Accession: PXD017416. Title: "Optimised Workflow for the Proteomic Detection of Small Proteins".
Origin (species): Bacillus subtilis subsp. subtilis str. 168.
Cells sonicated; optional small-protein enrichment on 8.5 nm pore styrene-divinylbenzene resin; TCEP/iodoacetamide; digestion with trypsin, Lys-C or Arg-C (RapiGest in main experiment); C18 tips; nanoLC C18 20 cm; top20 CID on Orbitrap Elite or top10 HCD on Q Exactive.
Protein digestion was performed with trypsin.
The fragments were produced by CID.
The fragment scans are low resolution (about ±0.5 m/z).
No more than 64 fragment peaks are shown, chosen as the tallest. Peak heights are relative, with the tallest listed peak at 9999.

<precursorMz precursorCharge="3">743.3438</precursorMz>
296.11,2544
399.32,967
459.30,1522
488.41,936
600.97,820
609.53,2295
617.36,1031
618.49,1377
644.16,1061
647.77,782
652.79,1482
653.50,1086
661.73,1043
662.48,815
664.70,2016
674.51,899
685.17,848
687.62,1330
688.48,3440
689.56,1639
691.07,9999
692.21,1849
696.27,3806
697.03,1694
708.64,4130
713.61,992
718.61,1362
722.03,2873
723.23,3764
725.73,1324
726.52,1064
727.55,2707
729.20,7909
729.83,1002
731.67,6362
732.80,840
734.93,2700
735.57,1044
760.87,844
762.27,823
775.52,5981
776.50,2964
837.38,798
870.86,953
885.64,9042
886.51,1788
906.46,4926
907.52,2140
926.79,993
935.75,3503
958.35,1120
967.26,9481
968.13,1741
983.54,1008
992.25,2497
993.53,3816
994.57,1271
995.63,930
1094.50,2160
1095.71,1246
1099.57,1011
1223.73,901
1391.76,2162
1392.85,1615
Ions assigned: {"y4": 488.41, "y5 +E": 617.36, "y6 +A": 688.48, "y7 +S": 775.52, "y8 +M": 906.46, "y9 +S": 993.53, "y10 +T": 1094.50, "y11 +E": 1223.73, "y12++ +A": 647.77, "y13 +P": 1391.76, "y13++": 696.27, "y14++ +K": 760.87, "y16++ +SY": 885.64, "y17++ +Y": 967.26, "y18+++ +H": 691.07, "b2 +(carb)-DH": 296.11, "b3 +Y": 459.30, "b6 +SYK": 837.38, "b10++": 618.49, "b12++ +SM": 727.55, "b15++ +SAE": 870.86, "b16++ +E": 935.75, "b17++ +L": 992.25, "b10-H2O++": 609.53, "b11-H2O++": 652.79, "b11++ or b17+++": 661.73, "y6 iso1": 689.56, "y7 iso1": 776.50, "y8 iso1": 907.52, "y9 iso1": 994.57, "y13 iso1": 1392.85}
Best candidate: (carb)-DHYSYKPAETSMSAEELVK (fair, 80%)